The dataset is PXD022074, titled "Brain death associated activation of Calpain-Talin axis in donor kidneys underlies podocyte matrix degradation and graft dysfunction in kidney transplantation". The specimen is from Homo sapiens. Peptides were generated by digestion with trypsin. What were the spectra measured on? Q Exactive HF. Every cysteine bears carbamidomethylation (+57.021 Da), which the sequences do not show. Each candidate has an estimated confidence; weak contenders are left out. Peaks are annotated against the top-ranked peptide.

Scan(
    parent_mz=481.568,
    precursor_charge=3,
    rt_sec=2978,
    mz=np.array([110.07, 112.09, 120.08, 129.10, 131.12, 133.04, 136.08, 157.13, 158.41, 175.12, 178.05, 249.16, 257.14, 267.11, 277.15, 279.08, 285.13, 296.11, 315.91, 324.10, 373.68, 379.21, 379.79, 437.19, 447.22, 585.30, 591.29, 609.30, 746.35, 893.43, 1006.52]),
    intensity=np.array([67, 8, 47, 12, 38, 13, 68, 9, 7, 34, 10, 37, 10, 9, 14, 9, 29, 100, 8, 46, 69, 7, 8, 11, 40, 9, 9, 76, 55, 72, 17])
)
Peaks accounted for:
175.12,y1
379.21,y3
609.30,y5
746.35,y6
373.68,y6++
893.43,y7
447.22,y7++
1006.52,y8
585.30,y9++
437.19,b3
591.29,y5-H2O
249.16,YI-CO internal
257.14,FH-CO internal
267.11,HE internal
277.15,YI internal
285.13,FH internal
296.11,CY-CO internal
324.10,CY internal
110.07,imm(H)
112.09,imm(R-NH3)
120.08,imm(F)
133.04,imm(C(cam))
136.08,imm(Y)
Likeliest peptide: ICYIFHETFGR - 0.99
Modifications: only the fixed ones; Calculated mass: 1441.6813 Da; Matched intensity: 89%; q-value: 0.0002; Protein match: Dynamin-1-like protein (DNM1L, O00429); Location: 366-376; Protein's organism: Homo sapiens; Precursor neutral mass: 1441.682 Da; Residues the ladder does not order: I1-C2, E7-T8, F9-G10